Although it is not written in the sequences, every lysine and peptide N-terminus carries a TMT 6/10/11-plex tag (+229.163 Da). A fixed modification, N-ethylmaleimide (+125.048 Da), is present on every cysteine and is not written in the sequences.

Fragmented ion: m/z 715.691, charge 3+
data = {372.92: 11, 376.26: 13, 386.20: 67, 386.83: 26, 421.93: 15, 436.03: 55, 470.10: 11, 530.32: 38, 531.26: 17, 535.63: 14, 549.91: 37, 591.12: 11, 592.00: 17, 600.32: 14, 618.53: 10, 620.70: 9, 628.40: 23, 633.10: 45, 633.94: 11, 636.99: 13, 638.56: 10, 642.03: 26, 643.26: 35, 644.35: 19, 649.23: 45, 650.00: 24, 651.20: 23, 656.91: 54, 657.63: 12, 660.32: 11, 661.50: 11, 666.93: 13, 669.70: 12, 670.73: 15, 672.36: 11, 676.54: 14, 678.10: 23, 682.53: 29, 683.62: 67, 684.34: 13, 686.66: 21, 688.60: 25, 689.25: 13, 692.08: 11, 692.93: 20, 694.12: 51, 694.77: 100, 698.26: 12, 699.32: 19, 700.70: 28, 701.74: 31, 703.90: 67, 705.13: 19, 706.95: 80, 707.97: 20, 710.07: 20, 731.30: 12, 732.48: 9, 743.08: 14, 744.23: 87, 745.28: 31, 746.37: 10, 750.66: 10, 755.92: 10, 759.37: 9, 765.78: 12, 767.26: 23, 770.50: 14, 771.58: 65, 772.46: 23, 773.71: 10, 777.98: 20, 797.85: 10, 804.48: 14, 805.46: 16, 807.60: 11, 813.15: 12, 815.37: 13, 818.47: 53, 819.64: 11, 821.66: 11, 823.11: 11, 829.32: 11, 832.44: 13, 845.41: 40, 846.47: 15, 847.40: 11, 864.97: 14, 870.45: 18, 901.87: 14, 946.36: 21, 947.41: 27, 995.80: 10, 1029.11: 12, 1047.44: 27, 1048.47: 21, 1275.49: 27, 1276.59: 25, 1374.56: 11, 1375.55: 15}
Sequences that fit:
- YHIQVCTTTPCMLR	0.99
Mods: only the fixed ones
Chemical formula: C91[13C]4H150N23[15N]O26S3
Intensity explained: 32%
Backbone bonds with an ion: 8 of 13
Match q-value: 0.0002
From protein: NADH dehydrogenase [ubiquinone] flavoprotein 2, mitochondrial (Ndufv2, Q9D6J6)
Protein positions: 129-142
Organism: Mus musculus
Neutral mass: 2144.051 Da
Order taken from the database: Y1-H2, P10-R14
Explained peaks: 744.23 -> y5 | 845.41 -> y6 | 946.36 -> y7 | 1047.44 -> y8 | 1275.49 -> y9 | 638.56 -> y9^2 | 1374.56 -> y10 | 530.32 -> b2 | 643.26 -> b3 | 771.58 -> b4 | 386.20 -> b4^2 | 870.45 -> b5 | 436.03 -> b5^2 | 549.91 -> b6^2 | 600.32 -> b7^2 | 701.74 -> b9^2 | 531.26 -> b2+i | 644.35 -> b3+i | 745.28 -> y5+i | 772.46 -> b4+i | 846.47 -> y6+i | 1048.47 -> y8+i | 1276.59 -> y9+i

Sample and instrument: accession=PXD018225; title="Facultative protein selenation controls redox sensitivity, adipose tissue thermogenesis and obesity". The sample analysed here came from Mus musculus. The proteins were cleaved with trypsin. MS instrument: LTQ Orbitrap Velos | fragmentation: CID. The fragment scans are low resolution (about ±0.5 m/z).